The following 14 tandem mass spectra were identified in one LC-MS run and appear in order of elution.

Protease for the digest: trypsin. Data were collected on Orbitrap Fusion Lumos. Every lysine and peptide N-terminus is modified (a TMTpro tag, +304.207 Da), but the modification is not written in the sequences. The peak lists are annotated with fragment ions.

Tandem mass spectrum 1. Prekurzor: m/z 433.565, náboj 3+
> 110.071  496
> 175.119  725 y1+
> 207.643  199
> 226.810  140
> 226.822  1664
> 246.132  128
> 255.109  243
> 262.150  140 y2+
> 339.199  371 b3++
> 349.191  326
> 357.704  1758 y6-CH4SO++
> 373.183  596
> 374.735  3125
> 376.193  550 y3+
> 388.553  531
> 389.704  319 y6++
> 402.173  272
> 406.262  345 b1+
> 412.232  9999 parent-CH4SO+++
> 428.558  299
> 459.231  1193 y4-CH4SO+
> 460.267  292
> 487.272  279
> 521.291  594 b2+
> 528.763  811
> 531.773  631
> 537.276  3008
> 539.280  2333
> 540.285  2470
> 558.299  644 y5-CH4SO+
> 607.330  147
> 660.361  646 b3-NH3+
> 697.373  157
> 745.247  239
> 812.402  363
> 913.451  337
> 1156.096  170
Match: TDRVM(+15.99)NSR [90%]
Mods: oxidation on M5
Elemental formula: C45[13C]7H92N16[15N]2O18S
Theoretical neutral mass: 1297.6733 Da
Matched intensity: 47%
Bond coverage: 6 of 7
Order not fixed by the main ion series: V4-M5

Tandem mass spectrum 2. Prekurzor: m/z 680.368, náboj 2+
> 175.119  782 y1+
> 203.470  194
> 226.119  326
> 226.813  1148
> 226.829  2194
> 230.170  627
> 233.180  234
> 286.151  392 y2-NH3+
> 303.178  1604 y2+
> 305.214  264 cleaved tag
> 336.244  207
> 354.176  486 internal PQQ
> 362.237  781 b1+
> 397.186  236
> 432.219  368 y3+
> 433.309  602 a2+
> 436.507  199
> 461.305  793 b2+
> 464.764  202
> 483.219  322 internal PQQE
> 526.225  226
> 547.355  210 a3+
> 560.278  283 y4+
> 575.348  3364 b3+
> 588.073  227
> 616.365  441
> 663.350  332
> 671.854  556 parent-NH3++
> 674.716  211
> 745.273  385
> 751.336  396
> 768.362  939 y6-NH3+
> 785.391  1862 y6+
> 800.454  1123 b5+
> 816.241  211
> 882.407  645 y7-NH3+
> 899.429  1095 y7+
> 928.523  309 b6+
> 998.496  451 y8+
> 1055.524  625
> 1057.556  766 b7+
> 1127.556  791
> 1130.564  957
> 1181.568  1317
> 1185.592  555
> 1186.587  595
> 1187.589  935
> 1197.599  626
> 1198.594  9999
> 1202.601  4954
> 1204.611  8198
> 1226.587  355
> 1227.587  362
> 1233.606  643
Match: GVNPQQEQR [99%]
Mods: only the fixed ones
Elemental formula: C50[13C]7H95N17[15N]2O19
Theoretical neutral mass: 1358.7227 Da
Matched intensity: 32%
Bond coverage: 7 of 8
Order not fixed by the main ion series: P4-Q5

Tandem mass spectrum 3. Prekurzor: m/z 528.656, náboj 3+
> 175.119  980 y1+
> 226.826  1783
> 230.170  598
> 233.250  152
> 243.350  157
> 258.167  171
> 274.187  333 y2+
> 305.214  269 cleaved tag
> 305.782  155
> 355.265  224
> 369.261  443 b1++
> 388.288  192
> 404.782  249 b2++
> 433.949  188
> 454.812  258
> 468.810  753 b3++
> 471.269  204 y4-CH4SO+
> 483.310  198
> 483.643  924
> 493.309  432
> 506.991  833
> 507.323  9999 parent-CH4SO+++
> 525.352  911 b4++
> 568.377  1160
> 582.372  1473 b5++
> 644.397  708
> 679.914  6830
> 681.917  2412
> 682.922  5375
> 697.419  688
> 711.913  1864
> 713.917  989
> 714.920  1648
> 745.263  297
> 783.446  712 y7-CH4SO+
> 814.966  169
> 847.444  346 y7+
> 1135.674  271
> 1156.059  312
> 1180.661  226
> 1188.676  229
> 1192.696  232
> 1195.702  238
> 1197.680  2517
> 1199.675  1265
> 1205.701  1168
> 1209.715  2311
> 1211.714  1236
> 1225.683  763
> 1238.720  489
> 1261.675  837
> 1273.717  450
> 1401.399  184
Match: KAQLNM(+15.99)VR [90%]
Mods: oxidation on M6
Elemental formula: C56[13C]14H124N16[15N]4O18S
Theoretical neutral mass: 1582.9474 Da
Matched intensity: 29%
Bond coverage: 7 of 7
Order not fixed by the main ion series: none

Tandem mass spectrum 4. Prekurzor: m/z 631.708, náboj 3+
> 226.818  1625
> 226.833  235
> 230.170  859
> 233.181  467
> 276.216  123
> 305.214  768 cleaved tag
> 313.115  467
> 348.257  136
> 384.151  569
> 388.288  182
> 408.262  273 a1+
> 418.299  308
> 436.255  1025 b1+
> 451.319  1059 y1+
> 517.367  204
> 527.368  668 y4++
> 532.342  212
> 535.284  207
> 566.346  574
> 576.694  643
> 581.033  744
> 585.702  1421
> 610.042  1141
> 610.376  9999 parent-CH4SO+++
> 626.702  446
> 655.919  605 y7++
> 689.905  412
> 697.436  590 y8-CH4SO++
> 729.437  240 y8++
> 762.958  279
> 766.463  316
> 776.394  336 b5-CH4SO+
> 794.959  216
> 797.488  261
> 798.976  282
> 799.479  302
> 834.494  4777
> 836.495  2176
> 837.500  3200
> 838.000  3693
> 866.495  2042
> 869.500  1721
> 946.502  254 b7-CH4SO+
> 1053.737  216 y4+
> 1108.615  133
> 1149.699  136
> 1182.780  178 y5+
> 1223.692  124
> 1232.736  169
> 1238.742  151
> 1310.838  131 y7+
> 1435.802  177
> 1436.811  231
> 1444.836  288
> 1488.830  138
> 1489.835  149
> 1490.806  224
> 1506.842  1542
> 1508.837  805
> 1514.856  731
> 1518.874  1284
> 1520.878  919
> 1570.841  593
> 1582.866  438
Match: MM(+15.99)GAEGLKK [90%]
Mods: oxidation on M2
Elemental formula: C64[13C]21H148N14[15N]6O22S2
Theoretical neutral mass: 1892.1045 Da
Matched intensity: 30%
Bond coverage: 5 of 8
Order not fixed by the main ion series: G3-A4, G6-K8

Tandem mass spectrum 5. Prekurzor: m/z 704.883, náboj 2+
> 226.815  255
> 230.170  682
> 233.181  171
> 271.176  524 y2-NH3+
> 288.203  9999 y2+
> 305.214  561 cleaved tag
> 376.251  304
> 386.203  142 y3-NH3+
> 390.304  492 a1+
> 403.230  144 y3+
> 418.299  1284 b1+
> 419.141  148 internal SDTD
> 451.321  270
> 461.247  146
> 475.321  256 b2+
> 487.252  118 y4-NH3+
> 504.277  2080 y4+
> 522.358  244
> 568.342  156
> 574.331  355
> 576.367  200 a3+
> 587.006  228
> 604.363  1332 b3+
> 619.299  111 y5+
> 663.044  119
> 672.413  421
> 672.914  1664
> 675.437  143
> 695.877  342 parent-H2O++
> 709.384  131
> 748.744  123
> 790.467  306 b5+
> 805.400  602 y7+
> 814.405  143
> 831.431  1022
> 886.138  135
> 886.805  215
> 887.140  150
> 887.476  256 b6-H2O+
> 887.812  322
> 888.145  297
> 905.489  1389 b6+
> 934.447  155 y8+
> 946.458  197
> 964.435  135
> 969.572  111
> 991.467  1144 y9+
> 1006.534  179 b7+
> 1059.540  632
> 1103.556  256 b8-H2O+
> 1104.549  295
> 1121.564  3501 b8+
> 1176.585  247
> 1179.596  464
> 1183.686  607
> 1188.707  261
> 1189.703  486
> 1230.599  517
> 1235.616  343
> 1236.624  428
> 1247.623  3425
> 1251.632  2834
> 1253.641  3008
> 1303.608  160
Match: LGEVSDTDIR [99%]
Mods: only the fixed ones
Elemental formula: C53[13C]7H102N14[15N]2O22
Theoretical neutral mass: 1407.7530 Da
Matched intensity: 54%
Bond coverage: 7 of 9
Order not fixed by the main ion series: V4-S5, I9-R10

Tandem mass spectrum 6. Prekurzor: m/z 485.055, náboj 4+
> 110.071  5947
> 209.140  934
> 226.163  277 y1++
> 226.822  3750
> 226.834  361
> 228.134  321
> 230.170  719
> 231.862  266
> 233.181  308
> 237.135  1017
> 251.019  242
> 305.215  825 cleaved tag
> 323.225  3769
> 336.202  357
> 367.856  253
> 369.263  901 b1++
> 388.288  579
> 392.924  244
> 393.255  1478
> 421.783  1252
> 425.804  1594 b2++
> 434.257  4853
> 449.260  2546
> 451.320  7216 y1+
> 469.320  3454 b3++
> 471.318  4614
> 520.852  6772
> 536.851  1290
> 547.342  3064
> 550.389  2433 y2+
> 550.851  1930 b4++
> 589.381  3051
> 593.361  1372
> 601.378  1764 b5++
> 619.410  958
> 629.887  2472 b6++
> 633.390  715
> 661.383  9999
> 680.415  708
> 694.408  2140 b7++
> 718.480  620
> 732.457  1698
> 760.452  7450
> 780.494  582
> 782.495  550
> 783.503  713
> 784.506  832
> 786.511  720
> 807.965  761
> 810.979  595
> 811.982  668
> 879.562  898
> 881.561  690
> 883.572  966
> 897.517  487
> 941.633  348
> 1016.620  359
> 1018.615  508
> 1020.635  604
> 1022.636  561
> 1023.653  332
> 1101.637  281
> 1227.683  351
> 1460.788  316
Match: KLSYTGEVK [90%]
Mods: only the fixed ones
Elemental formula: C70[13C]21H152N14[15N]6O24
Theoretical neutral mass: 1936.1815 Da
Matched intensity: 23%
Bond coverage: 8 of 8
Order not fixed by the main ion series: none

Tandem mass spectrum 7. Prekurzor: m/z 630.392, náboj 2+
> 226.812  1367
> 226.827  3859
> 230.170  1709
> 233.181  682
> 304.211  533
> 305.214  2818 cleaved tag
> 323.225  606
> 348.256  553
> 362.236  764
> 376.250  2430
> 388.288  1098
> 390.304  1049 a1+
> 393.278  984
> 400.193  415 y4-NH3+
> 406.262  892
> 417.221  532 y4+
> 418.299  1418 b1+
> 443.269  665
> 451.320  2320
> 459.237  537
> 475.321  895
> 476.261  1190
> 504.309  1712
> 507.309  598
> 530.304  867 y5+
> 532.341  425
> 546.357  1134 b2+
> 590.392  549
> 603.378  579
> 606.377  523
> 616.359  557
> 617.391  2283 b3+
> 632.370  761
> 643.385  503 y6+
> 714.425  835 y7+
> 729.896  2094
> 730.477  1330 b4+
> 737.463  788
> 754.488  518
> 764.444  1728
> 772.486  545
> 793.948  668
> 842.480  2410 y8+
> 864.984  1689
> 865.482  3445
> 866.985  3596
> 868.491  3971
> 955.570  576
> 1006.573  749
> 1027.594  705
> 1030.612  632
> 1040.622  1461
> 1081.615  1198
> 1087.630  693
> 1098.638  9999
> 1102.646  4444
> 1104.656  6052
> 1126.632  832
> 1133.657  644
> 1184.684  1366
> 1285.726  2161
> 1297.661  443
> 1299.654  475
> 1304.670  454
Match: IQAIIGNAR [90%]
Mods: only the fixed ones
Elemental formula: C49[13C]7H99N15[15N]2O15
Theoretical neutral mass: 1258.7682 Da
Matched intensity: 17%
Bond coverage: 5 of 8
Order not fixed by the main ion series: G6-R9

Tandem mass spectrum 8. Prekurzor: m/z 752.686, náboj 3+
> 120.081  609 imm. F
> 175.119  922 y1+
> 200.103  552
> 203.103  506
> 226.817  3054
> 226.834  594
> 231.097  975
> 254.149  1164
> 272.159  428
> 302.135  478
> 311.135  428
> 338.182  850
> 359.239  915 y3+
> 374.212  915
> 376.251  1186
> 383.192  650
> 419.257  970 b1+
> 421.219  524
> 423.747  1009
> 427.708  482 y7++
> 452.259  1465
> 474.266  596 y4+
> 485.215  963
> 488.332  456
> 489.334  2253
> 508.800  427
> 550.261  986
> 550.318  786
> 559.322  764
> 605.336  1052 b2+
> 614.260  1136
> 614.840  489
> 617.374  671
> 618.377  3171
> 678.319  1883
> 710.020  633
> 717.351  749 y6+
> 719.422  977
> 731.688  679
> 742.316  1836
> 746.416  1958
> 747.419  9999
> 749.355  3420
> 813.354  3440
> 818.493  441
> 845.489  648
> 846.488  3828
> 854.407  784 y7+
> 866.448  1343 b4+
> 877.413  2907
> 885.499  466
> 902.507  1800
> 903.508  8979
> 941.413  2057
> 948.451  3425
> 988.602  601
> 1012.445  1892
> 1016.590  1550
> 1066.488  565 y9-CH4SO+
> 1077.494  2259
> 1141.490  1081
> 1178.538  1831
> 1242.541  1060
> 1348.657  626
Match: NWFNLM(+15.99)M(+15.99)EHQDDLAR [90%]
Mods: oxidation on M6 and oxidation on M7
Elemental formula: C91[13C]7H147N25[15N]2O30S2
Theoretical neutral mass: 2255.0424 Da
Matched intensity: 9%
Bond coverage: 8 of 14
Order not fixed by the main ion series: F3-N4, L5-E8, Q10-D11, L13-A14
Likely interfering peptide: ALEEVGLTEAQAQEM(+15.99)YR, 3+, precursor 753.38. Ions: 338.182 y2+; 485.215 y3+; 489.334 b2+; 614.260 y4+; 618.377 b3+; 742.316 y5+; 747.419 b4+; 813.354 y6+; 846.488 b5+; 903.508 b6+; 941.413 y7+; 1012.445 y8+; 1016.590 b7+; 1141.490 y9+; 1242.541 y10+

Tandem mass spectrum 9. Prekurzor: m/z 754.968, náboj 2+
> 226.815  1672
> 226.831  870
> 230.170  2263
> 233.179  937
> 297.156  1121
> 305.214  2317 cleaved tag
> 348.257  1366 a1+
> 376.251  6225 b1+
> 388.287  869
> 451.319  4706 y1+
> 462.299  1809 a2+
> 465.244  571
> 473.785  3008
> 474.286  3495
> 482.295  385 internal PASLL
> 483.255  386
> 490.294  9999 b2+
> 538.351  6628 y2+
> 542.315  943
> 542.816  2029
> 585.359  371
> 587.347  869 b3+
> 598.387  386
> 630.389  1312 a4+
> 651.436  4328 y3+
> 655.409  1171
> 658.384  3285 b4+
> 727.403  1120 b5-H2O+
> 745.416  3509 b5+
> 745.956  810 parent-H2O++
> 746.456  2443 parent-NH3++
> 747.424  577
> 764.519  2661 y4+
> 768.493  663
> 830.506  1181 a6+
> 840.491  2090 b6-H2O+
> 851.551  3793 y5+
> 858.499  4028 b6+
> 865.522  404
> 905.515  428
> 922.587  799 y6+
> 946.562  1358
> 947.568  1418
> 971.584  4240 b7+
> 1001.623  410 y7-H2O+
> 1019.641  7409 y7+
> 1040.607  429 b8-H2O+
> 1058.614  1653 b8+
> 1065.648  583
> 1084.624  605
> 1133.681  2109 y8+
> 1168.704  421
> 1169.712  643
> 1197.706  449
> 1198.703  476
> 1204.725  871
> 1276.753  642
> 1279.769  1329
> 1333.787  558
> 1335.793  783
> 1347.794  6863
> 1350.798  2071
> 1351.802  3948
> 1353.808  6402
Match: ANPASLLSK [99%]
Mods: only the fixed ones
Elemental formula: C55[13C]14H119N13[15N]4O19
Theoretical neutral mass: 1507.9219 Da
Matched intensity: 61%
Bond coverage: 8 of 8
Order not fixed by the main ion series: none

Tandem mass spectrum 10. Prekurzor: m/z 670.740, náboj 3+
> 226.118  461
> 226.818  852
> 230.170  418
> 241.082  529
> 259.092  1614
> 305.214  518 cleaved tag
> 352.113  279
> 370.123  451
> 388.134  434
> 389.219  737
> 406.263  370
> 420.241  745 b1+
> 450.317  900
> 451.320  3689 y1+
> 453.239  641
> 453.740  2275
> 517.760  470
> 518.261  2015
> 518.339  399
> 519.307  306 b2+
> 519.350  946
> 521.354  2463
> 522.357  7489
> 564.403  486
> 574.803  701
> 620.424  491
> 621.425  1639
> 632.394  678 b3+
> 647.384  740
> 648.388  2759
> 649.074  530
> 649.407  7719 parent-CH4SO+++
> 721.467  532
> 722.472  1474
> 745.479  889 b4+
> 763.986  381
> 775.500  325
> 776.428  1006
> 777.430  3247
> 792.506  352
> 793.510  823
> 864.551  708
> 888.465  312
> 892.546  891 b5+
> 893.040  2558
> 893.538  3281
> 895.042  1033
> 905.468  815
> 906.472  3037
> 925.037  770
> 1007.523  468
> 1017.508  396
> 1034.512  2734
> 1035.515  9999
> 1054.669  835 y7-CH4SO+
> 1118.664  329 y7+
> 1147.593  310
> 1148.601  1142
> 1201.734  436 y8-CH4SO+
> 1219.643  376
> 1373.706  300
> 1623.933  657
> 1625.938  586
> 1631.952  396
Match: DVILFPAM(+15.99)RPVK [90%]
Mods: oxidation on M8
Elemental formula: C81[13C]14H158N18[15N]4O22S
Theoretical neutral mass: 2009.1993 Da
Matched intensity: 20%
Bond coverage: 6 of 11
Order not fixed by the main ion series: P6-V11
Likely interfering peptide: TLEEEEIAATVAK, 3+, precursor 671.38. Ions: 519.350 b2+; 522.357 y2+; 621.425 y3+; 648.388 b3+; 722.472 y4+; 777.430 b4+; 793.510 y5+; 864.551 y6+; 906.472 b5+; 1035.515 b6+; 1148.601 b7+; 1219.643 b8+

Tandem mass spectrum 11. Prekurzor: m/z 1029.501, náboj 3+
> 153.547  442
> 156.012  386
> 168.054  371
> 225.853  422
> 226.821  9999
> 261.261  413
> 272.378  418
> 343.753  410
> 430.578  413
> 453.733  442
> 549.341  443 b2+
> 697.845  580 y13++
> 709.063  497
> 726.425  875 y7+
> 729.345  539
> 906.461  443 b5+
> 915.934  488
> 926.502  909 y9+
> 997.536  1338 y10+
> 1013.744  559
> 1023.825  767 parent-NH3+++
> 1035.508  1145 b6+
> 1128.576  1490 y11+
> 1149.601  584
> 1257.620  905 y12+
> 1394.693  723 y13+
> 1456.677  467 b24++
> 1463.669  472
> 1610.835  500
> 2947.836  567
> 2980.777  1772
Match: LMNNEEISEEAQHEMAAEAGINPVR [90%]
Mods: only the fixed ones
Elemental formula: C122[13C]7H209N35[15N]2O46S2
Theoretical neutral mass: 3085.4769 Da
Matched intensity: 34%
Bond coverage: 10 of 24
Order not fixed by the main ion series: L1-M2, N3-E5, I7-Q12, A17-E18, A19-V24

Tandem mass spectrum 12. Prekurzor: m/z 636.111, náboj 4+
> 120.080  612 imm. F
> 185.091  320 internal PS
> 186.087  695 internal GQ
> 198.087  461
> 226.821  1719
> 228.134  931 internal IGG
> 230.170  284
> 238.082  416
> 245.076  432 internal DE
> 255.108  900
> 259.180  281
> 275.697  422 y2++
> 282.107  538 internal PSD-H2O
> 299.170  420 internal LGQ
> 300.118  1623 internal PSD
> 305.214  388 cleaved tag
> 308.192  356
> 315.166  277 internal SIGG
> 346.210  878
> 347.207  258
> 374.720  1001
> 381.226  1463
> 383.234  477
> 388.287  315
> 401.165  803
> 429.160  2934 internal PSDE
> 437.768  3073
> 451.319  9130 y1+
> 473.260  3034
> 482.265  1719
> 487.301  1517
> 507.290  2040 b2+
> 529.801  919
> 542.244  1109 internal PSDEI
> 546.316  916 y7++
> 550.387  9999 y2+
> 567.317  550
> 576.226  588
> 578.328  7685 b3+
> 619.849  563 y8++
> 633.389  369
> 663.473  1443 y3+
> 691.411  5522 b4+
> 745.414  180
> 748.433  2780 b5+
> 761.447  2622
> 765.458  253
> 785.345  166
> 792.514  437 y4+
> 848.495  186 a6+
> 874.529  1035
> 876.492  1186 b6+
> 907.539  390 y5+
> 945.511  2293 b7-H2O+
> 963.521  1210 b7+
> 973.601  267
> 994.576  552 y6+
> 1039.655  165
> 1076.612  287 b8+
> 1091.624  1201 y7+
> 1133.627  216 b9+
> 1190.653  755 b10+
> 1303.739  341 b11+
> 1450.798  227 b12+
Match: MAALGQSIGGIFPSDEIVK [99%]
Mods: only the fixed ones
Elemental formula: C102[13C]14H191N23[15N]4O33S
Theoretical neutral mass: 2540.4169 Da
Matched intensity: 70%
Bond coverage: 17 of 18
Order not fixed by the main ion series: M1-A2

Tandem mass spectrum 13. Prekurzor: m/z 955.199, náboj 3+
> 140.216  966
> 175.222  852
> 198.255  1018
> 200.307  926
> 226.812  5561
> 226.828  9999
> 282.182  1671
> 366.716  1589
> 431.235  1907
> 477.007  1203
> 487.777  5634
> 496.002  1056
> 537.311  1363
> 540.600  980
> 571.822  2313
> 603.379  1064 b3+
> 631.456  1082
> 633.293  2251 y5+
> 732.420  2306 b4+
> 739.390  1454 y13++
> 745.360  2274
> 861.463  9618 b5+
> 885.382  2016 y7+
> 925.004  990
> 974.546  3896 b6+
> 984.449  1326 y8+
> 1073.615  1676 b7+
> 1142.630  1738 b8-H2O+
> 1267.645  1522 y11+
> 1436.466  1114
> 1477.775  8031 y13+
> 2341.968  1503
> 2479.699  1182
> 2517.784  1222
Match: AINEEIVSLLPLGLLVHDQESNR [90%]
Mods: only the fixed ones
Elemental formula: C120[13C]7H212N32[15N]2O40
Theoretical neutral mass: 2862.5776 Da
Matched intensity: 44%
Bond coverage: 10 of 22
Order not fixed by the main ion series: A1-N3, S8-L10, P11-L12, G13-L15, H17-D18, Q19-R23

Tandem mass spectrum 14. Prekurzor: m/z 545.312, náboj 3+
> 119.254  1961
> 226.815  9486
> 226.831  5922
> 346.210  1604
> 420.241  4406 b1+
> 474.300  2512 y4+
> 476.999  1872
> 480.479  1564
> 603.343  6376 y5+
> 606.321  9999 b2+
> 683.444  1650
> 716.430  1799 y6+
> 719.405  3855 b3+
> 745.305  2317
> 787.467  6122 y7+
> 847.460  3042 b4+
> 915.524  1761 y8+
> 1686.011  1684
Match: DWLQAIESVIR [99%]
Mods: only the fixed ones
Elemental formula: C68[13C]7H121N17[15N]2O21
Theoretical neutral mass: 1632.9160 Da
Matched intensity: 59%
Bond coverage: 7 of 10
Order not fixed by the main ion series: S8-R11